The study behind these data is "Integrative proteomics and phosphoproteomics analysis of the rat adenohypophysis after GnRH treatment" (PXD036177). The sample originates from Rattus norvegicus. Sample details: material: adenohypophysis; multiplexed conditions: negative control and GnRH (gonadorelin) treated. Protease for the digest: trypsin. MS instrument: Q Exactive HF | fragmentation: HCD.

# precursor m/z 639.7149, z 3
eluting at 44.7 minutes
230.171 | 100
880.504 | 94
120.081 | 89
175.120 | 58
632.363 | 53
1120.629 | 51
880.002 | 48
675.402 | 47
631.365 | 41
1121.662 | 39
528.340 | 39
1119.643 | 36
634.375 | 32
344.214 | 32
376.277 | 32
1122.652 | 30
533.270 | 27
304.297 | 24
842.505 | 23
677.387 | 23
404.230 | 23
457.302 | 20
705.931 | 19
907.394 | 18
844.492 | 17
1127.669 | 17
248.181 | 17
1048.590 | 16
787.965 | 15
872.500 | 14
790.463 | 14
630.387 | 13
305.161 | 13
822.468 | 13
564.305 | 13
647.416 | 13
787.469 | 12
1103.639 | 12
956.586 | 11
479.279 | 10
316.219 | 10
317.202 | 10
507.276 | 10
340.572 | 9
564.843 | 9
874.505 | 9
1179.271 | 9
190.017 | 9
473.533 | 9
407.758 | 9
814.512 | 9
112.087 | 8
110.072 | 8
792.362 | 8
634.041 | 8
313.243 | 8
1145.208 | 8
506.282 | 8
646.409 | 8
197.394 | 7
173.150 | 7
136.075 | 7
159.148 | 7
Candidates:
1) [TMT6plex]-NYGLLSC[Carbamidomethyl]FK[TMT6plex]K[TMT6plex]	99%
PTMs: a TMT 6/10/11-plex tag on the N-terminus, carbamidomethylation on C7, a TMT 6/10/11-plex tag on K9 and a TMT 6/10/11-plex tag on K10
Molecular formula: C80[13C]12H148N17[15N]3O21S
Precursor mass error: +3.5 ppm
Order taken from the database: S6-K9
Fragment ions: cleaved tag at 230.171, immonium F at 120.081, b1 at 344.214, y1 at 376.277, b4 at 677.387, y8++ at 705.931, y5 at 1127.669, y9++ 13C at 787.965, b5 at 790.463, b3 at 564.305, y9++ at 787.469, a2 at 479.279, a1 at 316.219, b2 at 507.276, precursor-NH3+++ at 634.041, immonium Y at 136.075